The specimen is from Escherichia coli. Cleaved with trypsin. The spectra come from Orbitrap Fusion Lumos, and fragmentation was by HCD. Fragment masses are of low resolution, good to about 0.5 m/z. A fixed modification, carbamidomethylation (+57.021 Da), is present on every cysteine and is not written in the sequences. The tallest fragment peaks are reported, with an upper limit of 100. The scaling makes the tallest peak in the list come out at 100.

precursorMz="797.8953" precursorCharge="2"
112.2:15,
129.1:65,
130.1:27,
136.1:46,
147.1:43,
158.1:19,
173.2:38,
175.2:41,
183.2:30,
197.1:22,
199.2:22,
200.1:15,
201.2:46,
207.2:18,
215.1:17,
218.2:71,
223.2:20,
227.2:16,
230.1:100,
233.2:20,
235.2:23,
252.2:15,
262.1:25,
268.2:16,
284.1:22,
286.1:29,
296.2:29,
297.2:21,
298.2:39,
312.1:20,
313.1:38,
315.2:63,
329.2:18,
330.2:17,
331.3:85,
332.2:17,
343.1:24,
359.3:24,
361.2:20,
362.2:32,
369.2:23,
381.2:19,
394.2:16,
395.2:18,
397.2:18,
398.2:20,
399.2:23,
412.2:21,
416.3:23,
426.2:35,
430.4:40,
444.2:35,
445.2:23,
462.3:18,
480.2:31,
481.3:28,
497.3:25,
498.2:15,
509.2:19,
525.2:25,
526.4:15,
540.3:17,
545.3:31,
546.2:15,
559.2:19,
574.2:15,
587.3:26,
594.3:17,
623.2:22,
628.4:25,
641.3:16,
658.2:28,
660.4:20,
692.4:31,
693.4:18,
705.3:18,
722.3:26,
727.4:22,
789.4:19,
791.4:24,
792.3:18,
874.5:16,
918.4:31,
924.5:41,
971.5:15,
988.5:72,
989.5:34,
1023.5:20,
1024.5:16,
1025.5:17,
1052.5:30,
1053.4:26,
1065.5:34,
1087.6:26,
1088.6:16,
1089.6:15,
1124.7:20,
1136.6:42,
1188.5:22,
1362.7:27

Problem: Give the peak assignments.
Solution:
- 230.1: b3
- 331.3: y3
- 218.2: y2
- 129.1: y1-H2O
- 315.2: a4
- 201.2: y2-NH3
- 147.1: y1
- 430.4: y4
- 313.1: y3-H2O
- 426.2: b5-H2O
- 444.2: b5
- 545.3: y5
- 692.4: y6
- 1052.5: y9
- 525.2: b6-H2O
- 343.1: b4
- 791.4: y7
- 416.3: a5
- 693.4: y6 isotope

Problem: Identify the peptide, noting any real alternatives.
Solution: GGDLTVNM[+15.9949]VM[+15.9949]DVIAK
Confidence: 0.99

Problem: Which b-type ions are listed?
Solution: b3, b4 and b5.